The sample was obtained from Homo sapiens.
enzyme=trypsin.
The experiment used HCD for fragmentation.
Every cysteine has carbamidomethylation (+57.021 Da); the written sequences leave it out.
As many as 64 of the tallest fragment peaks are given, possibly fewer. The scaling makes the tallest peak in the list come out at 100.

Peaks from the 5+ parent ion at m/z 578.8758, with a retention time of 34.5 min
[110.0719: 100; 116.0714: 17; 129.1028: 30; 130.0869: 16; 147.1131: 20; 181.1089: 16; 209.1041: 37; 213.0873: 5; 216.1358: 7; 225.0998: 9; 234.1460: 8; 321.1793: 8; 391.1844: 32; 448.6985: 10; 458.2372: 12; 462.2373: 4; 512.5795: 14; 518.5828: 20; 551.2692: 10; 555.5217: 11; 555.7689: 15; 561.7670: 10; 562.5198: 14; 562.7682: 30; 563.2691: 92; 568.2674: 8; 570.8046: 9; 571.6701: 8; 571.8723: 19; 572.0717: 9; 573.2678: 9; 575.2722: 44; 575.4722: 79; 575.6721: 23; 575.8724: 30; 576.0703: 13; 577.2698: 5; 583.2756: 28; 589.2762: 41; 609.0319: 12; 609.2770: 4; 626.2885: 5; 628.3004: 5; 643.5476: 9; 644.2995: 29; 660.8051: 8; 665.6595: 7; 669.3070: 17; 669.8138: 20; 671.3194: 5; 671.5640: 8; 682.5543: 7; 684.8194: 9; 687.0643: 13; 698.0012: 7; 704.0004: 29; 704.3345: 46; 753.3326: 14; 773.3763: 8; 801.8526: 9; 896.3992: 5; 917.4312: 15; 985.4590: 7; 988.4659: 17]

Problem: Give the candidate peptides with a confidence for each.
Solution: HASLRQTESDPDADRTTLN[+0.9840]HADHSSK
Probability correct: 99%

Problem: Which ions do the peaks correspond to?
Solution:
imm. H: 110.0719
y1-H2O: 129.1028
y1-NH3: 130.0869
y1: 147.1131
a2: 181.1089
b2: 209.1041
int(DP): 213.0873
y2-H2O: 216.1358
int(HS): 225.0998
y2: 234.1460
y3: 321.1793
y7++: 391.1844
y8++: 448.6985
y4: 458.2372
b8++: 462.2373
y14+++: 518.5828
y10++: 555.7689
b10++: 563.2691
y5: 573.2678
p-H2O^5: 575.2722
p-NH3^5: 575.4722
p-NH3^5 iso1: 575.6721
p-NH3^5 iso2: 575.8724
p-NH3^5 iso3: 576.0703
y16+++: 589.2762
y6-H2O: 626.2885
y6: 644.2995
b18+++: 665.6595
b12++: 669.3070
b12++ iso1: 669.8138
b19+++: 704.0004
b19+++ iso1: 704.3345
b14-H2O++: 753.3326
y8: 896.3992

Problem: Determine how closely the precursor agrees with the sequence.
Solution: theoretical_mz=578.8720; error=+6.5 ppm.

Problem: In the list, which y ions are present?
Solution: y1, y2, y3, y4, y5, y6, y7, y8, y10, y14 and y16.

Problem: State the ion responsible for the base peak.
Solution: m/z 110.0719 is identified as imm. H, representing the immonium ion of histidine.